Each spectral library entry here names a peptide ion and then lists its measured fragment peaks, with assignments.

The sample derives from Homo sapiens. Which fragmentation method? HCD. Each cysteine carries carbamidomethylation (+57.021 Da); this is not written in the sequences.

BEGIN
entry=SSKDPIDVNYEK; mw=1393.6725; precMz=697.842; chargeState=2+
mz	RelativeIntensity	Ion
129.102	66	y1-H2O
130.086	3	y1-NH3
136.075	11	Imm-Y
147.112	11	y1
167.055	3
171.149	14
199.107	3
199.143	18
201.123	18
216.134	4
226.118	4
229.118	29
239.095	6
243.132	20
244.129	6
254.113	21
258.146	3	y2-H2O
272.123	12
276.155	4	y2
294.951	4
295.104	3
303.166	9	b3
306.991	4
310.175	3
313.022	3
314.170	100
326.172	4	internal-DPI
328.184	17	internal-IDV
342.200	4
358.160	38
385.207	3
399.260	36
400.184	13	b4-H2O
406.724	4
406.774	4
418.192	66	b4
427.254	40
429.235	5
439.221	8	y3
443.213	16
457.228	65
465.229	3
482.225	3
489.253	6	y8^2
511.279	4
528.302	14
539.277	3
553.263	14	y4
556.297	52
571.319	4
610.809	16	y10^2
633.299	3
652.328	17	y5
680.336	3
686.344	10
688.841	3	prec-H2O^2
689.333	4	prec-NH3^2
767.360	17	y6
768.354	5
884.466	8
956.455	3	b9
977.491	98	y8
1037.862	3
1092.521	29	y9
END
Assignment confidence: high, 99%

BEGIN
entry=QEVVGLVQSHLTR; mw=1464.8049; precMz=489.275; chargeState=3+
mz	RelativeIntensity	Ion
102.055	17	Imm-E
110.071	40	Imm-H
117.102	9
120.081	54
129.066	17
129.102	37
130.086	10
136.076	26
143.118	42	internal-GL-CO
147.112	13
167.081	10
171.112	35	internal-GL
171.149	37	internal-VV-CO
173.128	11
175.119	36	y1
185.164	16
195.075	18
199.143	14	internal-VV
199.180	11
200.138	10	internal-VQ-CO
201.123	18
212.102	28
213.086	26
225.098	9	internal-SH
225.159	10
228.133	20	internal-VQ
230.113	27	a2
240.097	37	b2-H2O
241.081	25	b2-NH3
256.164	17	internal-VVG
258.108	24	b2
263.658	19	y4^2
270.181	33	internal-VGL
272.172	17
276.166	20	y2
307.175	12	y5^2
312.155	15
339.165	17	b3-H2O
340.147	16	b3-NH3
341.254	10
357.175	10	b3
362.197	21	y6-H2O^2
362.692	30	y6-NH3^2
369.247	11	internal-VVGL
371.201	13	y6^2
389.250	36	y3
403.218	10
407.238	10
418.992	14
420.737	32	y7^2
483.271	11	prec-H2O^3
495.256	40	b5-H2O
496.247	12
505.789	31	y9^2
526.309	31	y4
608.339	34	b6-H2O
613.340	98	y5
707.400	10
723.390	12	y6-H2O
724.373	30	y6-NH3
741.398	100	y6
840.466	46	y7
1010.574	26	y9
1011.563	13
END
Assignment confidence: high, 99%

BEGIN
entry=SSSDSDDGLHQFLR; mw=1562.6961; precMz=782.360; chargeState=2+
mz	RelativeIntensity	Ion
110.072	17	Imm-H
120.081	12	Imm-F
124.899	7
129.067	8
129.103	18
130.087	10
147.077	8	a2
147.113	17
175.072	19	b2
175.119	38	y1
203.067	14	internal-SD
206.058	8
229.076	9
288.202	15	y2
294.183	21
433.364	48
435.272	24	y3
563.337	82	y4
564.333	12
594.309	12
618.318	15
618.820	16
629.296	17
651.809	14	y11^2
695.323	16	y12^2
700.391	100	y5
748.992	17
754.410	12
870.501	73	y7
881.047	13
985.528	19	y8
1100.550	19	y9
1151.239	15
1527.516	14
END
Assignment confidence: high, 99%